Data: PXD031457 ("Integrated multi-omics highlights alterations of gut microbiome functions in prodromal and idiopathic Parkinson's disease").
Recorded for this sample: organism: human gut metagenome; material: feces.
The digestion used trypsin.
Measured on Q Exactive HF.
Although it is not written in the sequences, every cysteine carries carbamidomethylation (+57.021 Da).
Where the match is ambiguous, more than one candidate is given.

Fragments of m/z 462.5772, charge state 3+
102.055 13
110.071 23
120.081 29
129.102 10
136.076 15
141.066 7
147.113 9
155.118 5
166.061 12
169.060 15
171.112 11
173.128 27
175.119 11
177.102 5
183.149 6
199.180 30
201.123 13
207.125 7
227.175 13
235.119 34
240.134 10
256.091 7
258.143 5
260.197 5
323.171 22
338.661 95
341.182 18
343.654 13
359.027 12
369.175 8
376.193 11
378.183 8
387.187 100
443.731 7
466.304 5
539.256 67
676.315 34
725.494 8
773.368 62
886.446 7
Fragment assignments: 102.055 (a1), 110.071 (immonium H), 136.076 (immonium Y), 169.060 (b2-18), 173.128 (internal-SL-28), 175.119 (y1), 199.180 (internal-LL-28), 201.123 (internal-SL), 207.125 (internal-PH-28), 227.175 (internal-LL), 235.119 (internal-PH), 240.134 (internal-GSL-18), 256.091 (b3-18), 258.143 (internal-GSL), 338.661 (y5^2+), 369.175 (b4-18), 376.193 (y3), 378.183 (y6-18^2+), 387.187 (b4), 443.731 (y7^2+), 539.256 (y4), 676.315 (y5), 773.368 (y6), 886.446 (y7)
Interpretation: EGSLLLPHYNSR
Reliability: 50%
Also possible: EGSILLPHYNSR [50%]